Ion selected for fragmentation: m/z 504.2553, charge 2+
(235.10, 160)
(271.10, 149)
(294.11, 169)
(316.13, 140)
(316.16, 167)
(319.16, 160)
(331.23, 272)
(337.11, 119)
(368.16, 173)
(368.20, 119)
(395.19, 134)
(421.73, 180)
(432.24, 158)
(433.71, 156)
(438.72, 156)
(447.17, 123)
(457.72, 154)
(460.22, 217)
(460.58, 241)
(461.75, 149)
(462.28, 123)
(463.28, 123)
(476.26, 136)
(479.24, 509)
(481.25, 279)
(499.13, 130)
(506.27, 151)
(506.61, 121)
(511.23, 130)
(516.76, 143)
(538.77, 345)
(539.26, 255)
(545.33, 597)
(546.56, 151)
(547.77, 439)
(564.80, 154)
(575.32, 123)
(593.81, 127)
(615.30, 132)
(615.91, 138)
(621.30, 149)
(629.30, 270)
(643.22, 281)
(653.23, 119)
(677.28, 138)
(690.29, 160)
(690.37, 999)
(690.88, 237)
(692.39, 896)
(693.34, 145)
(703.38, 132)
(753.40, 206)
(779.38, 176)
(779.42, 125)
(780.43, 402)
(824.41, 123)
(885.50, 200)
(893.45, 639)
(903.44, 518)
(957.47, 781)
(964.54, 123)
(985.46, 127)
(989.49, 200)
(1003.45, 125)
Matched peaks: 692.39 y6+, 893.45 y9+, 438.72 y9-NH3++, 316.13 b4+, 677.28 b7+, 779.42 y7+, 447.17 b5+, 462.28 y4+
First choice: NGGSMVMLAK
Confidence in the match: 0.99
Intensity explained: 16% | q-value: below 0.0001 | Taxon: Flavobacterium johnsoniae | Observed mass: 1006.496 Da | Order taken from the database: L8-K10

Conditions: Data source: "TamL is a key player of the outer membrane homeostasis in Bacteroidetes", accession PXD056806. The sample was obtained from Flavobacterium johnsoniae. Conditions of this sample: medium: CYE medium. Digest: trypsin. Instrument | timsTOF Pro.